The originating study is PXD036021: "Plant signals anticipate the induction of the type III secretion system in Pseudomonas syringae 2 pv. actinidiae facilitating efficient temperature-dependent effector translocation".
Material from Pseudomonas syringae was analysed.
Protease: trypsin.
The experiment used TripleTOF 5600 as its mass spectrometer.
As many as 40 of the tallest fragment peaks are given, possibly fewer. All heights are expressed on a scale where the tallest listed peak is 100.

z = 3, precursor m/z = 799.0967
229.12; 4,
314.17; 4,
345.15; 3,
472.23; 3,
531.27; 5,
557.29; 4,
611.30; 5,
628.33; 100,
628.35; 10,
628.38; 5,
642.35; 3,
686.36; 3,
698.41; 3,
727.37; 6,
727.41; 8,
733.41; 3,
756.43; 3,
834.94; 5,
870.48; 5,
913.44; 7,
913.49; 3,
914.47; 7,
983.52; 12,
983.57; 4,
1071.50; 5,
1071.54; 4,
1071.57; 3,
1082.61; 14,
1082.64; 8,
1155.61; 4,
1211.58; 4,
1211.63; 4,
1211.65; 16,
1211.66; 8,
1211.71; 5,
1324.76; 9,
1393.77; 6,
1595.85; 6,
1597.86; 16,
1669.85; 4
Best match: IAEEAKLDLVEISADAVPPVC(+57.02)R (confidence 0.90)
Monoisotopic mass: 2394.2465 Da
Precursor mass error: +9.1 ppm
Explained intensity: 62%
Cleavages seen: 10 of 21
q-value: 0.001
Protein match: Translation initiation factor IF-3 (infC, A0AAW4E0W1)
Organism: Pseudomonas syringae
Observed mass: 2394.268 Da
Order taken from the database: I1-E3, E4-K6, L7-V10, S13-A14, P19-R22
Peak labels: 229.12 [LD internal]; 314.17 [b3]; 531.27 [y4]; 611.30 [y5-NH3]; 628.33 [y5]; 642.35 [b6]; 727.41 [y6]; 834.94 [b16²⁺]; 913.44 [y8]; 1071.54 [y10]; 1082.61 [b10]; 1211.65 [b11]; 1324.76 [b12]; 1393.77 [b13-H2O]; 1597.86 [b15]